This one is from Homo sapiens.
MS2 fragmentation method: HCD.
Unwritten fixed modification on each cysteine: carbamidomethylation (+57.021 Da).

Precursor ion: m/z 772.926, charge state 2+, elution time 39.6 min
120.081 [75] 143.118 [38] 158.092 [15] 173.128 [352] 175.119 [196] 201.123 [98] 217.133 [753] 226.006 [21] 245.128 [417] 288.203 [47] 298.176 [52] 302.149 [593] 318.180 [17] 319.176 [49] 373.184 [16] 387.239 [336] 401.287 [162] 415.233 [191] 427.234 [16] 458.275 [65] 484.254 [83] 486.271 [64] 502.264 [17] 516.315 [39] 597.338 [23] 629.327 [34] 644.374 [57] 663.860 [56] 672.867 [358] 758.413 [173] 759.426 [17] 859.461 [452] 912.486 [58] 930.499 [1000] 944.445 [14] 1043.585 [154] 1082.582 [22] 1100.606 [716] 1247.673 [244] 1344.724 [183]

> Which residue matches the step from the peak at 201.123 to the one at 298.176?
gap=97.053; residue=proline (P); residue mass=97.053

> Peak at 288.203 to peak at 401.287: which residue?
A residue mass of 113.084, that of leucine or isoleucine (L/I), matches the observed gap of 113.084.

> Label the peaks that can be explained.
175.119  y_1
288.203  y_2
401.287  y_3
516.315  y_4
644.374  y_5
758.413  y_6
859.461  y_7
930.499  y_8
1043.585  y_9
1100.606  y_10
1247.673  y_11
1344.724  y_12
672.867  y_12++
201.123  b_2
298.176  b_3
502.264  b_5
158.092  y_1-NH3
912.486  y_8-H2O
663.860  y_12-H2O++
427.234  b_4-H2O
484.254  b_5-H2O
597.338  b_6-H2O
173.128  a_2
217.133  internal-PF-CO
245.128  internal-PF
302.149  internal-PFG
318.180  internal-FGI
415.233  internal-LPFG
486.271  internal-PFGIA
120.081  imm(F)

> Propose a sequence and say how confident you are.
- SLPFGIATNQDLIR, 99%

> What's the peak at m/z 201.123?
The peak at m/z 201.123 comes from b_2, that is, the first 2 residues (SL), charge 1+.

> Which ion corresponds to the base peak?
The peak at m/z 930.499 is y_8: the last 8 residues (ATNQDLIR), charge 1+.